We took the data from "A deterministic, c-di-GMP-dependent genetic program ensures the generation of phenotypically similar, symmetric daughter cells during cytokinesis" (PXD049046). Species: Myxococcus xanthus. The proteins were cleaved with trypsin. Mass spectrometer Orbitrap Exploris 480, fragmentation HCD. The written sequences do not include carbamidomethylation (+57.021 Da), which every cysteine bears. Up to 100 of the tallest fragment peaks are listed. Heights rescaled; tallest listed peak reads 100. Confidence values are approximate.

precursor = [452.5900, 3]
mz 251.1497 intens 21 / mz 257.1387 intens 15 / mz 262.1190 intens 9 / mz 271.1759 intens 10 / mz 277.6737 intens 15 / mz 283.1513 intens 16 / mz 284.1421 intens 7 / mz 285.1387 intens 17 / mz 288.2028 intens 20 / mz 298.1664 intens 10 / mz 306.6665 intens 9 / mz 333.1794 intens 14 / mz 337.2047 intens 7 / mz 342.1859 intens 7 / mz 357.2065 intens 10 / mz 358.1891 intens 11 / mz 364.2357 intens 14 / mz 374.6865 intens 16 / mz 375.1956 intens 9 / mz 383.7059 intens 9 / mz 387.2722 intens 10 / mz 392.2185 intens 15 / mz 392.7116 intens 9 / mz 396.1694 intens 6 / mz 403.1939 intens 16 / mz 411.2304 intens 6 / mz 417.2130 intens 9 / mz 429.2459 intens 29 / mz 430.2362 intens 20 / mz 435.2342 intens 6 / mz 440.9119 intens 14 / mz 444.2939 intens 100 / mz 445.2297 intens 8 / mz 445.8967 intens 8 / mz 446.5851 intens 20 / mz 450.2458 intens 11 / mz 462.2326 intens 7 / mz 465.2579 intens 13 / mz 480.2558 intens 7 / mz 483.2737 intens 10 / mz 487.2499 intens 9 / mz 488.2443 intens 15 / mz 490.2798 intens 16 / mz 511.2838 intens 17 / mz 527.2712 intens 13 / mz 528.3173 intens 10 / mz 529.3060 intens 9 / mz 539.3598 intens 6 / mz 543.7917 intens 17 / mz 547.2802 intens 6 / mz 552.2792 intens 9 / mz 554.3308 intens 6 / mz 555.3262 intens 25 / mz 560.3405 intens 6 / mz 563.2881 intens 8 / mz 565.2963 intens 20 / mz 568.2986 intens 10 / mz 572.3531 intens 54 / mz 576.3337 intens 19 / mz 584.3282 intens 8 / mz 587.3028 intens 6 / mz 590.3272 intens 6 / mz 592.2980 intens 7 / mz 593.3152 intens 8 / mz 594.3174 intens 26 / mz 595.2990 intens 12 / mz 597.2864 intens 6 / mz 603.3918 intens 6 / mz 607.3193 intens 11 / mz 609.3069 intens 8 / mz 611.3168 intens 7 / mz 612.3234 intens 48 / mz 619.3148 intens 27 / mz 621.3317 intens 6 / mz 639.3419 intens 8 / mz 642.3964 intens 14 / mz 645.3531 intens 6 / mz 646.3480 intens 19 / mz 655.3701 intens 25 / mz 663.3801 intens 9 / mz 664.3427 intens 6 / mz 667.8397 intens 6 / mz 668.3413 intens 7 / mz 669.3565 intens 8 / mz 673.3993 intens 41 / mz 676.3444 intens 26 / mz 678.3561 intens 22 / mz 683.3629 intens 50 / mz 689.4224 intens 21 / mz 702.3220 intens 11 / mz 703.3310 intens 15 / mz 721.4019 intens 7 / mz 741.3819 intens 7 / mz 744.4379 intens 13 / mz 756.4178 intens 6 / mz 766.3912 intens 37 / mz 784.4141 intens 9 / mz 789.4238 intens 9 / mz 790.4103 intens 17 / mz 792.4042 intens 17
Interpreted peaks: 288.2028 -> y2 +LR, 387.2722 -> y3 +V, 444.2939 -> y4 +G, 572.3531 -> y5 +Q, 673.3993 -> y6 +T, 337.2047 -> y6^2, 744.4379 -> y7 +A, 511.2838 -> b4, 612.3234 -> b5 +T, 306.6665 -> b5^2, 683.3629 -> b6 +A, 342.1859 -> b6^2, 784.4141 -> b7 +T, 392.7116 -> b7^2, 271.1759 -> y2-NH3, 555.3262 -> y5-NH3, 594.3174 -> b5-H2O, 595.2990 -> b5-NH3, 333.1794 -> b6-H2O^2, 383.7059 -> b7-H2O^2, 584.3282 -> a5, 655.3701 -> a6, 756.4178 -> a7, 446.5851 -> prec-H2O^3
Top hit: ARPWTATQGVLR (confident, 99%)
Formula: C60H98N20O16
Theoretical neutral mass: 1354.7470 Da
Error: +0.9 ppm
Explained intensity: 38%
Bonds covered: 7 of 11
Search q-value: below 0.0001
Measured neutral mass: 1354.748 Da
Order taken from the database: A1-W4, L11-R12